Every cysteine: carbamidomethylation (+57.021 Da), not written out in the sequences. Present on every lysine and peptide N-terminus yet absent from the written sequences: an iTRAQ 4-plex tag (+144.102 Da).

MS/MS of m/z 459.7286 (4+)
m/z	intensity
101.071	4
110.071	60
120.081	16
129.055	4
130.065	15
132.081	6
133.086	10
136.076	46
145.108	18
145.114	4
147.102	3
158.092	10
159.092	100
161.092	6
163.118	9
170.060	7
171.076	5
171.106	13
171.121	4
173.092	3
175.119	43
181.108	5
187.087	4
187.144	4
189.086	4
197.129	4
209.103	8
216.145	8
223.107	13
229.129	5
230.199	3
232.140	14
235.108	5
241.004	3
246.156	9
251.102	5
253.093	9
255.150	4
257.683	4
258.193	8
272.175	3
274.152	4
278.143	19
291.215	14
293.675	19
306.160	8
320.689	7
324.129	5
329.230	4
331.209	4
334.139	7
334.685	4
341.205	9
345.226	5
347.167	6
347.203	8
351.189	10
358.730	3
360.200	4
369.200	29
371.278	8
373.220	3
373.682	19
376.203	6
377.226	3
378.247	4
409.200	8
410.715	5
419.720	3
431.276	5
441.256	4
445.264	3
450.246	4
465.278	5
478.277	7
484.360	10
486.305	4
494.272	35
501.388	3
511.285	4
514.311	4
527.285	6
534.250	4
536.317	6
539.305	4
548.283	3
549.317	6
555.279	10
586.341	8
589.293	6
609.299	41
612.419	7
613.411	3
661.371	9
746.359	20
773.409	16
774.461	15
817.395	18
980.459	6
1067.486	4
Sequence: SHWLTSYAHDFTGLG (firm, 99%)
Theoretical neutral mass: 1834.8760 Da; Backbone bonds with an ion: 11 of 14; Protein: Sperm-associated microtubule inner protein 4 (Spmip4, Q9D5Y0); Residues whose order the peaks leave open: T12-G15
Ions assigned: 110.07 [immonium H]; 120.08 [immonium F]; 136.08 [immonium Y]; 159.09 [immonium W]; 232.14 [b1]; 235.11 [internal-YA]; 278.14 [b3^2+]; 334.69 [b4^2+]; 341.21 [a2]; 347.20 [y4]; 351.19 [b2-H2O]; 369.20 [b2]; 373.68 [y7^2+]; 376.20 [b5-H2O^2+]; 409.20 [y8^2+]; 419.72 [b6-H2O^2+]; 494.27 [y5]; 527.29 [a3]; 534.25 [y10^2+]; 555.28 [b3]; 609.30 [y6]; 746.36 [y7]; 817.40 [y8]; 980.46 [y9]; 1067.49 [y10]

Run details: Species of origin: Mus musculus. Conditions of this sample: material: sperm; itraq mix: Cmtm4 knockout and wild type. Peptides were generated by digestion with trypsin. Run on Q Exactive.